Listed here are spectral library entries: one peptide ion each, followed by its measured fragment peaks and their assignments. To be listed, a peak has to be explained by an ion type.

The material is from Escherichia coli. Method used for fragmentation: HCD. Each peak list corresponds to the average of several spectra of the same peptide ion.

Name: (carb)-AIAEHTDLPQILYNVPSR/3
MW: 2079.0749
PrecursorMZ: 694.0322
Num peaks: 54
101.071 4 immonium Q
110.072 5 immonium H
136.076 20 immonium Y
175.119 13 y1
185.128 3 int(IA)
197.128 3 int(VP)
198.124 6 int(PQ-CO)
199.181 5 int(IL-CO)
200.140 6 a2
211.144 3 int(LP)
226.119 53 int(PQ)
227.175 4 int(IL)
228.135 12 b2
242.150 3 int(QI)
245.127 3 y2-NH3
249.160 9 int(LY-CO)
277.155 4 int(LY)
278.114 9 int(YN)
299.171 10 b3
339.203 9 int(LPQ)
342.177 20 y3-NH3
354.141 4 int(HTD)
359.204 41 y3
391.198 5 int(LYN)
452.287 3 int(LPQI)
458.272 17 y4
467.225 5 int(HTDL)
496.246 5 b9++
555.290 4 y5-NH3
560.273 3 b10++
565.273 7 b5
572.315 49 y5
585.318 3 y10-NH3++
593.836 3 y10++
616.818 5 b11++
666.318 5 b6
718.354 5 y6-NH3
735.378 100 y6
763.337 3 b7-H2O
781.346 38 b7
831.442 4 y7-NH3
848.462 67 y7
866.436 10 a8
876.419 4 b8-H2O
894.431 98 b8
961.547 30 y8
991.485 3 b9
1072.572 5 y9-NH3
1089.604 7 y9
1091.554 3 a10
1102.520 4 b10-NH3
1119.543 45 b10
1186.653 4 y10
1232.629 7 b11
Confidence: 0.99

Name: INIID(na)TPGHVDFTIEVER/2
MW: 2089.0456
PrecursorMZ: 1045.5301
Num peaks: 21
158.092 9 y1-NH3
175.120 100 y1
228.135 73 b2
304.162 10 y2
341.219 21 b3
344.181 3 int(TIE)
403.231 29 y3
532.273 9 y4
591.313 50 b5
692.362 6 b6
746.404 5 y6
893.475 45 y7
1008.498 8 y8
1036.531 15 p-H2O++
1107.567 3 y9
1197.590 33 b11
1398.705 15 y12
1499.754 15 y13
1687.829 6 b15
1688.827 8 b15 iso1
1915.937 8 b17
Confidence: 0.99

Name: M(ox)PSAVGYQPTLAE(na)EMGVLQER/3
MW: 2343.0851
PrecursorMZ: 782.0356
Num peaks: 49
101.071 23 immonium Q
102.055 20 immonium E
104.053 10 immonium M
112.087 12 immonium R-NH3
136.076 41 immonium Y
143.118 21 int(AV-CO)
158.093 11 y1-NH3
159.077 8 int(SA)
167.082 8 int(PS-H2O)
171.113 19 int(AV)
175.119 100 y1
181.097 92 b2-CH4SO
185.092 14 int(PS)
185.129 7 int(LA)
187.144 6 int(TL-CO)
199.108 11 int(PT)
215.139 8 int(TL)
217.100 19 a2
228.135 9 int(AVG)
238.119 14 int(PSA-H2O)
242.150 20 int(LQ)
245.096 52 b2
256.129 16 int(PSA)
258.108 6 int(QE)
268.129 19 b3-CH4SO
304.162 12 y2
314.118 11 b3-H2O
332.128 13 b3
339.167 9 b4-CH4SO
385.155 13 b4-H2O
403.165 9 b4
415.194 11 y3-NH3
432.221 17 y3
545.305 30 y4
644.377 13 y5
701.394 59 y6
747.868 17 y13++
760.702 32 p-CH4SO+++
832.435 48 y7
921.937 72 y16++
943.471 20 y8-H2O
961.479 35 y8
971.471 44 y17++
1006.990 45 y18++
1050.505 49 y19++
1090.520 33 y20-NH3++
1099.034 32 y20++
1161.554 33 b11
1477.711 11 y13-NH3
Confidence: 0.90
Other possibilities: MP(ox)SAVGYQPTLAEEMGVLQER plus a sodium ion in place of a proton (+21.982 Da), site not determined (0.05)

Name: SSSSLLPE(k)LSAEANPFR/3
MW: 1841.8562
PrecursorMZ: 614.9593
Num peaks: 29
102.055 38 immonium E
112.087 13 immonium R-NH3
120.081 57 immonium F
147.077 49 a2
157.061 18 b2-H2O
158.092 18 y1-NH3
175.072 27 b2
175.119 100 y1
210.124 10 y3++
244.093 18 b3-H2O
305.161 9 y2-NH3
322.188 10 y2
331.125 10 b4-H2O
402.214 42 y3-NH3
419.241 57 y3
516.256 29 y4-NH3
517.253 11 y4-NH3 iso1
533.289 26 y4
604.322 62 y5
625.780 12 y11-H2O++
634.784 24 y11++
715.352 16 y6-H2O
733.363 33 y6
782.881 10 y14-NH3++
791.390 11 y14++
791.886 12 y14++ iso1
804.400 26 y7
891.430 37 y8
1004.515 9 y9
Confidence: 0.99